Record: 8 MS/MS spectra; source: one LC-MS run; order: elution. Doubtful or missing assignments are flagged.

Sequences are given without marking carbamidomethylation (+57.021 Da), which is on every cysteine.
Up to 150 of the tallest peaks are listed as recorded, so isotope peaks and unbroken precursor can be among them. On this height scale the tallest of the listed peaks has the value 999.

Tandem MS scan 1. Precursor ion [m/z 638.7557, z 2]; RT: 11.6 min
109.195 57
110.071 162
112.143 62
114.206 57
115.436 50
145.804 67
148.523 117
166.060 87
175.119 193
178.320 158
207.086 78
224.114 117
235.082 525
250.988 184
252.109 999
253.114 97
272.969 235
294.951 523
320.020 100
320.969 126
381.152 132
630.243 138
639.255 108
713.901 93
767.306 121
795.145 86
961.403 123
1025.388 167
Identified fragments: immonium H 110.071 | y1+ 175.119 | a2+ 224.114 | b2-NH3+ 235.082 | b2+ 252.109 | b2+ isotope 253.114 | b3+ 381.152 | prec-NH3++ 630.243 | y8-CH4SO+ 961.403
Proposed peptide: NHEEEM(+15.99)NAMR
Estimated confidence: tentative
Alternative assignments: NHEEEMNAM(+15.99)R - tentative
Too few site-determining ions to place the modification firmly.
Source protein: Keratin, type I cytoskeletal 19 (krt19.L, Q6IRP5)

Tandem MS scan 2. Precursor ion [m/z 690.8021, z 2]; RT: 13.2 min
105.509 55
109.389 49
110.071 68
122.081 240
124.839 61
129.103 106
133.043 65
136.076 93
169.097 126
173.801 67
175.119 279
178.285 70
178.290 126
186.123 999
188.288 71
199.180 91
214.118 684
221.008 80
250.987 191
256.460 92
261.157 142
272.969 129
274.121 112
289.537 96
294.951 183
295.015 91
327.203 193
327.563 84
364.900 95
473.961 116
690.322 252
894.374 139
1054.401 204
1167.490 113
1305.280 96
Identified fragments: y1-H2O+ 129.103 | immonium C(cam) 133.043 | a2+ 186.123 | b2+ 214.118 | y3+ 261.157 | LC internal 274.121 | b3+ 327.203 | y9+ 894.374 | y10+ 1054.401 | y11+ 1167.490
Proposed peptide: NVLCSSCNGQGGK
Estimated confidence: good
Modifications: only the fixed ones; Calculated mass: 1379.5922 Da; Cleavages seen: 4 of 12

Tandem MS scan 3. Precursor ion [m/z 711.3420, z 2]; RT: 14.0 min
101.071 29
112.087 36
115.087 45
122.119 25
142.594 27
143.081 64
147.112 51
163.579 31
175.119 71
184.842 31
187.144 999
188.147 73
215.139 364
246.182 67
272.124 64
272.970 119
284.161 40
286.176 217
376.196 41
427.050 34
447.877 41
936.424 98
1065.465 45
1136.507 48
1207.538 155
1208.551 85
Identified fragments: AA-CO internal 115.087 | AA internal 143.081 | y1+ 147.112 | a2+ 187.144 | a2+ isotope 188.147 | b2+ 215.139 | y2+ 246.182 | AAE internal 272.124 | b3+ 286.176 | y9+ 936.424 | y10+ 1065.465 | y11+ 1136.507 | y12+ 1207.538 | y12+ isotope 1208.551
Proposed peptide: TIAAEESNGTSDVK
Estimated confidence: good
Modifications: none; Calculated mass: 1420.6682 Da; Cleavages seen: 6 of 13

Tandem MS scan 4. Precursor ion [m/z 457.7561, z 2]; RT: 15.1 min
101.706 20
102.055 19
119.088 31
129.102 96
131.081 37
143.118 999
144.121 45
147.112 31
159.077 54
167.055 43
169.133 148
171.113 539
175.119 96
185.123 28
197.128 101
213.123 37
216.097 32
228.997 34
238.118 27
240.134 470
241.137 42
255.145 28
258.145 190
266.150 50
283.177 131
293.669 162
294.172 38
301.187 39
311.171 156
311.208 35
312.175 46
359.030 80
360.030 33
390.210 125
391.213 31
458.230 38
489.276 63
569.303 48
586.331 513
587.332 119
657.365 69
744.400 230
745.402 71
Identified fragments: SA-CO internal 131.081 | a2+ 143.118 | a2+ isotope 144.121 | SA internal 159.077 | PV-CO internal 169.133 | b2+ 171.113 | y1+ 175.119 | PV internal 197.128 | GAS internal 216.097 | b3-H2O+ 240.134 | b3-H2O+ isotope 241.137 | b3+ 258.145 | y6++ 293.669 | y6++ isotope 294.172 | b4-H2O+ 311.171 | b4-H2O+ isotope 312.175 | y4+ 390.210 | y4+ isotope 391.213 | y5+ 489.276 | y6-NH3+ 569.303 | y6+ 586.331 | y6+ isotope 587.332 | y7+ 657.365 | y8+ 744.400 | y8+ isotope 745.402
Proposed peptide: GLSAPVGASR
Estimated confidence: firm
Modifications: none; Calculated mass: 913.4981 Da; Cleavages seen: 6 of 9

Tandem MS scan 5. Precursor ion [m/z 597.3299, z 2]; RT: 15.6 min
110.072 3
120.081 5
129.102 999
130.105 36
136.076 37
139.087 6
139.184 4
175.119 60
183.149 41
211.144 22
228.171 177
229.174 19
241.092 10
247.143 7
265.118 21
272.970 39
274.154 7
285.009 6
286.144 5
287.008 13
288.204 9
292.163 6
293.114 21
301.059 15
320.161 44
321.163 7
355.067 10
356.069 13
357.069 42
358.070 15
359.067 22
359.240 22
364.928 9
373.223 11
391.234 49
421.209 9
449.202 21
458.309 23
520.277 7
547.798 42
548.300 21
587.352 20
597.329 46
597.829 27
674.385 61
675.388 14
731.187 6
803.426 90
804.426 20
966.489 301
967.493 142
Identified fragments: immonium Y 136.076 | y1+ 175.119 | b2-NH3+ 211.144 | b2+ 228.171 | b2+ isotope 229.174 | YE-CO internal 265.118 | y2+ 288.204 | YE internal 293.114 | y3+ 359.240 | b3-H2O+ 373.223 | b3+ 391.234 | KYE internal 421.209 | y4+ 458.309 | b4+ 520.277 | y9++ 547.798 | y9++ isotope 548.300 | y5+ 587.352 | prec++ 597.329 | prec++ isotope 597.829 | y6+ 674.385 | y6+ isotope 675.388 | y7+ 803.426 | y7+ isotope 804.426 | y8+ 966.489 | y8+ isotope 967.493
Proposed peptide: VKYESEVAIR
Estimated confidence: firm
Modifications: none; Calculated mass: 1192.6452 Da; Cleavages seen: 9 of 9

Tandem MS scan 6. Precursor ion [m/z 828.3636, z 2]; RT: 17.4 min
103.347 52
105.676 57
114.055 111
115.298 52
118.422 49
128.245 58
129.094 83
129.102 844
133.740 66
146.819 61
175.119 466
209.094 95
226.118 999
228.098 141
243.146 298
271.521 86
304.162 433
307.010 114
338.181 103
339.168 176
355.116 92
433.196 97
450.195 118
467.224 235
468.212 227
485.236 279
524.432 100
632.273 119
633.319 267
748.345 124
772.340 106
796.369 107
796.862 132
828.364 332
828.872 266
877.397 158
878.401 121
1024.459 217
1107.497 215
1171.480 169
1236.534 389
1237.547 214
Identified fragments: b1+ 114.055 | y1+ 175.119 | b2+ 228.098 | NK internal 243.146 | y2+ 304.162 | b3-H2O+ 338.181 | b3-NH3+ 339.168 | b4-H2O+ 467.224 | b4-NH3+ 468.212 | b4+ 485.236 | b5+ 632.273 | y5+ 633.319 | y6+ 748.345 | prec-CH4SO++ 796.369 | prec++ 828.364 | prec++ isotope 828.872 | y7+ 877.397 | y7+ isotope 878.401 | y8+ 1024.459 | y9-CH4SO+ 1107.497 | y10-CH4SO+ 1236.534 | y10-CH4SO+ isotope 1237.547
Proposed peptide: (+42.01)-ANKEM(+15.99)FEDTVEER
Estimated confidence: firm
Modifications: acetylation on the N-terminus and oxidation on M5; Calculated mass: 1654.7145 Da; Cleavages seen: 9 of 12; Source protein: Histone-binding protein RBBP7 (rbbp7, Q8AVH1)

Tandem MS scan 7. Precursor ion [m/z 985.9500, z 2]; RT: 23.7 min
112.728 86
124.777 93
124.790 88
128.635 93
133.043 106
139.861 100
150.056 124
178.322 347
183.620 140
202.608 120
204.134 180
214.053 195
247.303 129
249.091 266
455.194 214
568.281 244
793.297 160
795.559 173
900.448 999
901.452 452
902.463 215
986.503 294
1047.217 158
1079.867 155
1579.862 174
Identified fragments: immonium C(cam) 133.043 | y2+ 204.134 | b2+ 249.091 | PPEM internal 455.194 | PPEMI internal 568.281 | y8+ 900.448 | y8+ isotope 901.452 | y8+ 2nd isotope 902.463
Proposed peptide: TM(+15.99)CGTLDYLPPEMIEGK
Estimated confidence: tentative

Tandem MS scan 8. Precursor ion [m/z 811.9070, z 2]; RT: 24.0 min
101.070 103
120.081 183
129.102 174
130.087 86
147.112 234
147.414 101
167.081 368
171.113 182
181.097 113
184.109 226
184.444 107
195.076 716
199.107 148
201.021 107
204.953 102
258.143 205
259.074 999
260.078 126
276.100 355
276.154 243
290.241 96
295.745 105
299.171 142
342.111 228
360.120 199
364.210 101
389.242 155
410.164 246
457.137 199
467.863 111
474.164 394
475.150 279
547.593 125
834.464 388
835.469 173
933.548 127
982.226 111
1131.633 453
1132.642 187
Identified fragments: a1+ 101.070 | immonium F 120.081 | y1-H2O+ 129.102 | y1-NH3+ 130.087 | y1+ 147.112 | VA internal 171.113 | PT-H2O internal 181.097 | PT internal 199.107 | y2-H2O+ 258.143 | b2-NH3+ 259.074 | b2-NH3+ isotope 260.078 | b2+ 276.100 | y2+ 276.154 | ALN internal 299.171 | b3-NH3+ 360.120 | y3+ 389.242 | b4-H2O+ 474.164 | b4-NH3+ 475.150 | y7+ 834.464 | y7+ isotope 835.469 | y8+ 933.548 | y10+ 1131.633 | y10+ isotope 1132.642
Proposed peptide: QM(+15.99)TDPTVALNFLEK
Estimated confidence: firm
Modifications: oxidation on M2; Calculated mass: 1621.8022 Da; Cleavages seen: 7 of 13

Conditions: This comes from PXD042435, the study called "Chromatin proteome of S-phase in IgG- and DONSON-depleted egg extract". Taxon: Xenopus laevis. Sample details: material: egg extract replicating chromatin; fraction: band 09. Digestion was done with trypsin. Data were collected on Orbitrap Fusion Lumos.